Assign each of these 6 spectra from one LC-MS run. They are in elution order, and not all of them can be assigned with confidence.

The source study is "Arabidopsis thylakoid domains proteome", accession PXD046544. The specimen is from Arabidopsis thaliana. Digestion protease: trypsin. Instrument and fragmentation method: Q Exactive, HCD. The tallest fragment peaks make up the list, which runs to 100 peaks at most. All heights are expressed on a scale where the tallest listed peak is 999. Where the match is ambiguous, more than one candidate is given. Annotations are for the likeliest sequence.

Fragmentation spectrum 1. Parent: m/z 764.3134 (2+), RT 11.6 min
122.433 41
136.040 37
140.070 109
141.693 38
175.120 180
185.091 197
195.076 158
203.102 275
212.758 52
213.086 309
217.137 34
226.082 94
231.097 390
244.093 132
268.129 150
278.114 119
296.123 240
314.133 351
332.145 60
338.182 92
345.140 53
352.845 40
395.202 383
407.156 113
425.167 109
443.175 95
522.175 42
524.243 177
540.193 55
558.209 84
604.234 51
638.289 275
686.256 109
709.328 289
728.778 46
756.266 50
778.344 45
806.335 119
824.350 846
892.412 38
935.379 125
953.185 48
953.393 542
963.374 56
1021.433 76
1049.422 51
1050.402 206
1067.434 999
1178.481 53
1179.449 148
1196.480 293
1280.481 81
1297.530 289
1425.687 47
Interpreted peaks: [(175.120, "y1"), (338.182, "y2"), (395.202, "y3"), (524.243, "y4"), (638.289, "y5"), (709.328, "y6"), (824.350, "y7"), (953.393, "y8"), (1067.434, "y9"), (1196.480, "y10"), (1297.530, "y11"), (231.097, "b2"), (332.145, "b3"), (806.335, "y7-H2O"), (935.379, "y8-H2O"), (1049.422, "y9-H2O"), (1050.402, "y9-NH3"), (1178.481, "y10-H2O"), (1179.449, "y10-NH3"), (213.086, "b2-H2O"), (314.133, "b3-H2O"), (443.175, "b4-H2O"), (558.209, "b5-NH3"), (686.256, "b6-H2O"), (203.102, "a2"), (226.082, "int. EN-H2O"), (244.093, "int. EN"), (345.140, "int. TEN")]
Putative peptide: ETTENES(fo)ANEGYR - 90%
Backbone bonds with an ion: 11 of 12
Protein's organism: Arabidopsis thaliana
Observed mass: 1526.612 Da

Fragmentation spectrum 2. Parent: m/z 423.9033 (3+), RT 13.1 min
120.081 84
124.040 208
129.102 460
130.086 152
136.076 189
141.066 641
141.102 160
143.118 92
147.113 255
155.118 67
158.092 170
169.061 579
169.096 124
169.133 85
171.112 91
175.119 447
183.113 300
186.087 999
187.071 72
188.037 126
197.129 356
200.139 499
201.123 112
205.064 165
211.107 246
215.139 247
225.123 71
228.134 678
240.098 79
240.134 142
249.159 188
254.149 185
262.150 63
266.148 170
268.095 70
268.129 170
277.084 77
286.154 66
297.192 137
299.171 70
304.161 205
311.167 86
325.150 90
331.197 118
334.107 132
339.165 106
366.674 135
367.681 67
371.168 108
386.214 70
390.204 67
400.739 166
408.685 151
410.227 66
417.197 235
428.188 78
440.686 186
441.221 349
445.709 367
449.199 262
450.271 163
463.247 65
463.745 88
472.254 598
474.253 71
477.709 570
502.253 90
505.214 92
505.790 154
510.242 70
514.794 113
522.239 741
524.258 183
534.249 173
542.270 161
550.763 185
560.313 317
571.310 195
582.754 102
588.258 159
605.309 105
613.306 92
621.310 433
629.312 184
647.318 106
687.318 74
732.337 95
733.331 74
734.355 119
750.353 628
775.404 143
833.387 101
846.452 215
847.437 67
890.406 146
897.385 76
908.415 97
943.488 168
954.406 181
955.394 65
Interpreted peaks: [(147.113, "y1"), (331.197, "y3"), (647.318, "y5"), (775.404, "y6"), (846.452, "y7"), (943.488, "y8"), (472.254, "y8++"), (228.134, "b2"), (129.102, "y1-H2O"), (130.086, "y1-NH3"), (629.312, "y5-H2O"), (463.247, "y8-H2O++"), (463.745, "y8-NH3++"), (211.107, "b2-NH3"), (200.139, "a2")]
Putative peptide: VQVPAKW(ox)NPSK - 70%
Observed mass: 1268.688 Da

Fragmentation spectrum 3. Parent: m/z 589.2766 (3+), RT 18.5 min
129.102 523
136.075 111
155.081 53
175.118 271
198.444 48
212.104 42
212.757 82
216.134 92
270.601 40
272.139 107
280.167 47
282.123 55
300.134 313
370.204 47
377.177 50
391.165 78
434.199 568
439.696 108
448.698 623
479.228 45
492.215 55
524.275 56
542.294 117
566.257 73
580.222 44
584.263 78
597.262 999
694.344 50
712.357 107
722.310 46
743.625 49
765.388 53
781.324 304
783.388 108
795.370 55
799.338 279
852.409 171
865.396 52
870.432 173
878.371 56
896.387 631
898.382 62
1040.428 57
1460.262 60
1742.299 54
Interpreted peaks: [(175.118, "y1"), (377.177, "y3"), (434.199, "y4"), (597.262, "y5"), (799.338, "y6"), (896.387, "y7"), (448.698, "y7++"), (492.215, "y8++"), (1040.428, "y9"), (542.294, "b6"), (870.432, "b10"), (272.139, "y2-H2O"), (781.324, "y6-H2O"), (391.165, "y6-H2O++"), (878.371, "y7-H2O"), (439.696, "y7-H2O++"), (795.370, "y15-H2O++"), (524.275, "b6-H2O"), (765.388, "b9-H2O"), (852.409, "b10-H2O"), (155.081, "int. GP"), (216.134, "int. SK"), (300.134, "int. PW(ox)"), (136.075, "imm Y")]
Putative peptide: ASKPTGPSGSPW(ox)YGSDR - 75%
Observed mass: 1764.808 Da

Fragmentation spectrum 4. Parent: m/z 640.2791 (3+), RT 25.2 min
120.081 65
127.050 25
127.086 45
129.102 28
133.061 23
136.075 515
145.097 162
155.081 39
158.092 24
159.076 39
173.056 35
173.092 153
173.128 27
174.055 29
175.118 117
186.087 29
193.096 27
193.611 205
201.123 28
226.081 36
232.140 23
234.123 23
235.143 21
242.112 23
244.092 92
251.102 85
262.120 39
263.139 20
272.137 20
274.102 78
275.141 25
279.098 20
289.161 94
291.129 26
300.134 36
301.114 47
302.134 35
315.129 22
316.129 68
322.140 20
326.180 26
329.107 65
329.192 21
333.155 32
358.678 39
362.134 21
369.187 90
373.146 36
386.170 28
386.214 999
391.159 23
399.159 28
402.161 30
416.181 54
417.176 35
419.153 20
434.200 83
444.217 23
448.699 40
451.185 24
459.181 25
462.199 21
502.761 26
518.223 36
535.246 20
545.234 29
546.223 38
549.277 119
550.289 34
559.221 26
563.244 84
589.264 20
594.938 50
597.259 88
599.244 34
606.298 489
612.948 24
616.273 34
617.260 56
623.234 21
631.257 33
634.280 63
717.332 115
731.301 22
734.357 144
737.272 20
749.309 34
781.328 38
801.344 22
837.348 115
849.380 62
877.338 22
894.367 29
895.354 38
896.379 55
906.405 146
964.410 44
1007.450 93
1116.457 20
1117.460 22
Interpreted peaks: [(175.118, "y1"), (232.140, "y2"), (289.161, "y3"), (386.214, "y4"), (193.611, "y4++"), (549.277, "y5"), (275.141, "y5++"), (606.298, "y6"), (734.357, "y7"), (849.380, "y8"), (906.405, "y9"), (1007.450, "y10"), (173.092, "b2"), (302.134, "b3"), (416.181, "b4"), (563.244, "b5"), (634.280, "b6"), (749.309, "b7"), (158.092, "y1-NH3"), (272.137, "y3-NH3"), (369.187, "y4-NH3"), (717.332, "y7-NH3"), (155.081, "b2-H2O"), (545.234, "b5-H2O"), (546.223, "b5-NH3"), (616.273, "b6-H2O"), (617.260, "b6-NH3"), (731.301, "b7-H2O"), (894.367, "b8-H2O"), (145.097, "a2"), (535.246, "a5"), (159.076, "int. TG"), (173.056, "int. GD"), (186.087, "int. QG"), (226.081, "int. EN-H2O"), (234.123, "int. NF-CO"), (244.092, "int. EN"), (251.102, "int. N(deam)Y-CO"), (262.120, "int. NF"), (274.102, "int. TGD"), (279.098, "int. N(deam)Y"), (301.114, "int. GDQ"), (315.129, "int. AEN"), (322.140, "int. YTG"), (333.155, "int. NFA"), (391.159, "int. ENF"), (402.161, "int. TGDQ"), (451.185, "int. AN(deam)YT"), (462.199, "int. AENF"), (120.081, "imm F"), (136.075, "imm Y")]
Putative peptide: TAENFAN(deam)YTGDQGYPGGR - 99%
Backbone bonds with an ion: 16 of 17
Observed mass: 1917.815 Da

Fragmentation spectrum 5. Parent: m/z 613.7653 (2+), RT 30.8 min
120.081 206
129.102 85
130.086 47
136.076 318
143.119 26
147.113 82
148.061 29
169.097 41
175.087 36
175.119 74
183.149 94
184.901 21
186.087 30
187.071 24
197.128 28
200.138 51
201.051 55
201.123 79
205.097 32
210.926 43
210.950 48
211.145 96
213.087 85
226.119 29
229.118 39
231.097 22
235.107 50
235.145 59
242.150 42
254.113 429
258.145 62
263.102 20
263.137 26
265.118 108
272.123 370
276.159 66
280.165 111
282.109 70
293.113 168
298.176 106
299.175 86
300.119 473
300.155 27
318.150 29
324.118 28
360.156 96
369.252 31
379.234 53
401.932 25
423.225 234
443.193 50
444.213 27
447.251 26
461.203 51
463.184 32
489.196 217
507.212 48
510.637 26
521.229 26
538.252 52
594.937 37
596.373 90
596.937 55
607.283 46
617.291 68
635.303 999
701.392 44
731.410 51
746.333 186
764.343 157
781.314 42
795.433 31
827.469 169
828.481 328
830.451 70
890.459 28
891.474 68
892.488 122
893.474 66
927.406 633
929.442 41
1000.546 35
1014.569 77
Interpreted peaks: [(147.113, "y1"), (276.159, "y2"), (423.225, "y3"), (538.252, "y4"), (635.303, "y5"), (318.150, "y5++"), (764.343, "y6"), (927.406, "y7"), (201.051, "b2"), (300.119, "b3"), (463.184, "b4"), (129.102, "y1-H2O"), (130.086, "y1-NH3"), (258.145, "y2-H2O"), (521.229, "y4-NH3"), (617.291, "y5-H2O"), (746.333, "y6-H2O"), (282.109, "b3-H2O"), (272.123, "a3"), (213.087, "int. PD"), (235.107, "int. DF-CO"), (263.102, "int. DF"), (265.118, "int. YE-CO"), (293.113, "int. YE"), (360.156, "int. PDF"), (489.196, "int. EPDF"), (120.081, "imm F"), (136.076, "imm Y")]
Putative peptide: (fo)-DGVYEPDFEK - 85%
Backbone bonds with an ion: 8 of 9
Observed mass: 1225.516 Da

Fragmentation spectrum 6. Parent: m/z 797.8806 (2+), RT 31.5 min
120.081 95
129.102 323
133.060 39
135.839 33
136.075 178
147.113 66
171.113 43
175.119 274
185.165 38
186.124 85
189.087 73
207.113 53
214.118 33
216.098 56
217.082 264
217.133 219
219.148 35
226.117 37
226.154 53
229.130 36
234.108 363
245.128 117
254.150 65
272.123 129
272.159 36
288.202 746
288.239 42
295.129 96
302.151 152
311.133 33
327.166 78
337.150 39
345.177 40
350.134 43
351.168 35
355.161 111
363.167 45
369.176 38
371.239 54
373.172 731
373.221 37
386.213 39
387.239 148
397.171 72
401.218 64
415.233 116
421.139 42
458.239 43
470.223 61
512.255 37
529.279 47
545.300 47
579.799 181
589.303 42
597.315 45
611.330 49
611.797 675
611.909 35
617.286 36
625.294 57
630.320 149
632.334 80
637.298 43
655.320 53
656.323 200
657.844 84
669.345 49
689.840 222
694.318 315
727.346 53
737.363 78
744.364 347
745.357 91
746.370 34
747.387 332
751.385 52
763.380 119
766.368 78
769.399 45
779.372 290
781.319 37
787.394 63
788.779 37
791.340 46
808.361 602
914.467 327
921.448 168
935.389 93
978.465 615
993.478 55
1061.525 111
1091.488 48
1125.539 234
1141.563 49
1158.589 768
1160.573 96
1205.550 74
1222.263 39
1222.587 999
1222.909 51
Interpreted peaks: [(175.119, "y1"), (288.202, "y2"), (637.298, "y5"), (694.318, "y6"), (808.361, "y7"), (921.448, "y8"), (978.465, "y9"), (1125.539, "y10"), (1222.587, "y11"), (611.797, "y11++"), (689.840, "y12++"), (217.082, "b2"), (373.172, "b3"), (470.223, "b4"), (617.286, "b5"), (787.394, "b7"), (630.320, "y6-CH4SO"), (744.364, "y7-CH4SO"), (791.340, "y7-NH3"), (914.467, "y9-CH4SO"), (1158.589, "y11-CH4SO"), (1205.550, "y11-NH3"), (579.799, "y11-CH4SO++"), (657.844, "y12-CH4SO++"), (355.161, "b3-H2O"), (189.087, "a2"), (345.177, "a3"), (171.113, "int. GI"), (217.133, "int. PF-CO"), (226.154, "int. K(fo)P-CO"), (245.128, "int. PF"), (254.150, "int. K(fo)P"), (272.123, "int. DK(fo)"), (302.151, "int. PFG"), (369.176, "int. DK(fo)P"), (401.218, "int. K(fo)PF"), (415.233, "int. PFGI"), (458.239, "int. K(fo)PFG"), (529.279, "int. PFGIN"), (120.081, "imm F")]
Putative peptide: TDK(fo)PFGINGSM(ox)DLR - 90%
Backbone bonds with an ion: 10 of 13
Observed mass: 1593.747 Da